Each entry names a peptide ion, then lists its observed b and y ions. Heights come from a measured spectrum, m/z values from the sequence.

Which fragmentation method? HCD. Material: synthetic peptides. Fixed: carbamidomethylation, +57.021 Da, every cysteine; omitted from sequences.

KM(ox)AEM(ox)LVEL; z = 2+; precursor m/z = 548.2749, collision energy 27
#1 132.10: 230 <y1>
#2 261.14: 189 <y2>
#3 276.14: 20 <b2>
#4 312.13: 261 <b5++>
#5 347.17: 19 <b3>
#6 360.21: 34 <y3>
#7 368.67: 156 <b6++>
#8 418.21: 129 <b7++>
#9 476.22: 51 <b4>
#10 482.73: 46 <b8++>
#11 623.25: 402 <b5>
#12 736.34: 1000 <b6>
#13 749.37: 19 <y6>
#14 835.41: 685 <b7>
#15 964.45: 327 <b8>

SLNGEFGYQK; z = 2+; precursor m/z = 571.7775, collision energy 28
#1 147.11: 255 <y1>
#2 201.12: 362 <b2>
#3 275.17: 87 <y2>
#4 315.17: 44 <b3>
#5 438.23: 39 <y3>
#6 471.72: 51 <y8++>
#7 495.26: 205 <y4>
#8 528.26: 25 <y9++>
#9 642.32: 339 <y5>
#10 771.37: 100 <y6>
#11 828.39: 462 <y7>
#12 942.43: 1000 <y8>

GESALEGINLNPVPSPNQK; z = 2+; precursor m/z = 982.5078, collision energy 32
#1 147.11: 23 <y1>
#2 187.07: 59 <b2>
#3 274.10: 63 <b3>
#4 275.17: 40 <y2>
#5 345.14: 77 <b4>
#6 389.21: 29 <y3>
#7 458.22: 64 <b5>
#8 486.27: 407 <y4>
#9 573.30: 77 <y5>
#10 587.27: 34 <b6>
#11 644.29: 38 <b7>
#12 670.35: 1000 <y6>
#13 757.37: 26 <b8>
#14 769.42: 42 <y7>
#15 866.47: 321 <y8>
#16 871.42: 15 <b9>
#17 980.52: 132 <y9>
#18 984.50: 28 <b10>
#19 1093.60: 34 <y10>
#20 1207.64: 107 <y11>
#21 1320.73: 20 <y12>
#22 1377.75: 113 <y13>
#23 1506.79: 33 <y14>

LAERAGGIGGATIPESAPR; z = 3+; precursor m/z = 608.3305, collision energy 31
#1 175.12: 52 <y1>
#2 185.13: 35 <b2>
#3 272.17: 27 <y2>
#4 328.67: 330 <y6++>
#5 343.21: 15 <y3>
#6 385.21: 17 <y7++>
#7 413.23: 16 <b9++>
#8 430.24: 146 <y4>
#9 441.74: 42 <b10++>
#10 477.26: 29 <b11++>
#11 527.79: 48 <b12++>
#12 559.28: 64 <y5>
#13 598.33: 15 <b6>
#14 655.35: 31 <b7>
#15 656.34: 1000 <y6>
#16 697.38: 27 <b15++>
#17 768.44: 76 <b8>
#18 769.42: 94 <y7>
#19 819.93: 21 <y17++>
#20 825.46: 48 <b9>
#21 855.45: 26 <y18++>
#22 870.47: 56 <y8>
#23 882.48: 62 <b10>
#24 953.52: 56 <b11>
#25 1054.56: 129 <b12>
#26 1167.65: 55 <b13>
#27 1168.63: 32 <y12>

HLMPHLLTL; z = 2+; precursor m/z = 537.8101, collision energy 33
#1 132.10: 22 <y1>
#2 233.15: 134 <y2>
#3 251.15: 204 <b2>
#4 308.65: 1000 <b5++>
#5 346.23: 16 <y3>
#6 365.20: 573 <b6++>
#7 382.19: 99 <b3>
#8 412.74: 4 <y7++>
#9 421.74: 124 <b7++>
#10 459.32: 4 <y4>
#11 472.26: 48 <b8++>
#12 479.24: 80 <b4>
#13 596.38: 32 <y5>
#14 616.30: 402 <b5>
#15 693.43: 36 <y6>
#16 729.39: 80 <b6>
#17 824.47: 34 <y7>
#18 842.47: 23 <b7>
#19 937.55: 14 <y8>
#20 943.52: 4 <b8>

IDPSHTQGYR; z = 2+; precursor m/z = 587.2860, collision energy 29
#1 175.12: 130 <y1>
#2 229.12: 234 <b2>
#3 381.19: 207 <y6++>
#4 395.20: 98 <y3>
#5 413.20: 20 <b4>
#6 424.70: 100 <y7++>
#7 473.23: 1000 <y8++>
#8 523.26: 138 <y4>
#9 530.74: 106 <y9++>
#10 550.26: 18 <b5>
#11 624.31: 294 <y5>
#12 761.37: 125 <y6>
#13 848.40: 100 <y7>
#14 945.45: 146 <y8>

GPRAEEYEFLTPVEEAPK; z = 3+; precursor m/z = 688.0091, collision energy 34
#1 147.11: 138 <y1>
#2 155.08: 21 <b2>
#3 244.17: 540 <y2>
#4 256.13: 5 <b5++>
#5 311.18: 58 <b3>
#6 315.20: 264 <y3>
#7 320.66: 16 <b6++>
#8 336.68: 7 <y6++>
#9 382.22: 22 <b4>
#10 385.21: 626 <y7++>
#11 402.19: 60 <b7++>
#12 435.73: 137 <y8++>
#13 444.25: 166 <y4>
#14 466.71: 159 <b8++>
#15 511.26: 124 <b5>
#16 540.24: 82 <b9++>
#17 573.29: 244 <y5>
#18 640.30: 391 <b6>
#19 647.31: 62 <b11++>
#20 672.36: 180 <y6>
#21 769.41: 1000 <y7>
#22 776.38: 24 <y13++>
#23 803.37: 232 <b7>
#24 870.46: 420 <y8>
#25 932.41: 849 <b8>
#26 983.54: 113 <y9>
#27 1079.48: 449 <b9>
#28 1130.61: 51 <y10>
#29 1192.56: 81 <b10>
#30 1293.61: 40 <b11>

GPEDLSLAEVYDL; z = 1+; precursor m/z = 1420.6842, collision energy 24
#1 247.13: 5 <y2>
#2 284.12: 8 <b3>
#3 399.15: 35 <b4>
#4 410.19: 11 <y3>
#5 509.26: 12 <y4>
#6 512.24: 87 <b5>
#7 599.27: 53 <b6>
#8 638.30: 14 <y5>
#9 709.34: 23 <y6>
#10 712.35: 197 <b7>
#11 783.39: 225 <b8>
#12 822.42: 66 <y7>
#13 909.46: 79 <y8>
#14 912.43: 412 <b9>
#15 1011.50: 1000 <b10>
#16 1022.54: 32 <y9>
#17 1137.57: 12 <y10>
#18 1174.56: 452 <b11>
#19 1289.59: 387 <b12>
#20 1363.66: 7 <y12>

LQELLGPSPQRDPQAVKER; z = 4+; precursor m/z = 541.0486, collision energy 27
#1 175.12: 25 <y1>
#2 242.15: 641 <b2>
#3 266.17: 8 <y4++>
#4 301.68: 9 <y5++>
#5 304.16: 11 <y2>
#6 371.19: 292 <b3>
#7 414.24: 712 <y7++>
#8 432.26: 47 <y3>
#9 441.91: 87 <y11+++>
#10 470.92: 15 <y12+++>
#11 484.28: 133 <b4>
#12 503.27: 321 <y13+++>
#13 522.28: 940 <y14+++>
#14 531.32: 51 <y4>
#15 549.80: 26 <y9++>
#16 559.97: 660 <y15+++>
#17 597.36: 40 <b5>
#18 597.67: 335 <y16+++>
#19 602.36: 89 <y5>
#20 613.83: 16 <y10++>
#21 640.68: 1000 <y17+++>
#22 654.38: 46 <b6>
#23 662.36: 401 <y11++>
#24 667.86: 28 <b12++>
#25 683.37: 100 <y18+++>
#26 705.88: 90 <y12++>
#27 730.42: 15 <y6>
#28 754.40: 406 <y13++>
#29 782.91: 746 <y14++>
#30 827.47: 64 <y7>
#31 839.46: 339 <y15++>
#32 896.00: 20 <y16++>

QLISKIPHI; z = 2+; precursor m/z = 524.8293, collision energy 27
#1 132.10: 184 <y1>
#2 242.15: 494 <b2>
#3 269.16: 167 <y2>
#4 366.21: 1000 <y3>
#5 459.28: 384 <b8++>
#6 460.80: 172 <y8++>
#7 683.45: 177 <b6>
#8 694.42: 923 <y6>
#9 807.51: 995 <y7>

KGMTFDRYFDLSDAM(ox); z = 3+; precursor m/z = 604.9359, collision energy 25
#1 166.05: 1000 <y1>
#2 186.12: 9 <b2>
#3 237.09: 246 <y2>
#4 317.16: 8 <b3>
#5 352.12: 49 <y3>
#6 418.21: 5 <b4>
#7 418.71: 8 <b7++>
#8 439.15: 20 <y4>
#9 500.24: 6 <b8++>
#10 552.23: 5 <y5>
#11 565.28: 7 <b5>
#12 573.77: 38 <b9++>
#13 631.29: 158 <b10++>
#14 680.31: 13 <b6>
#15 687.83: 179 <b11++>
#16 731.35: 138 <b12++>
#17 788.86: 732 <b13++>
#18 824.38: 802 <b14++>
#19 836.41: 4 <b7>
#20 1133.49: 5 <y9>
#21 1261.57: 8 <b10>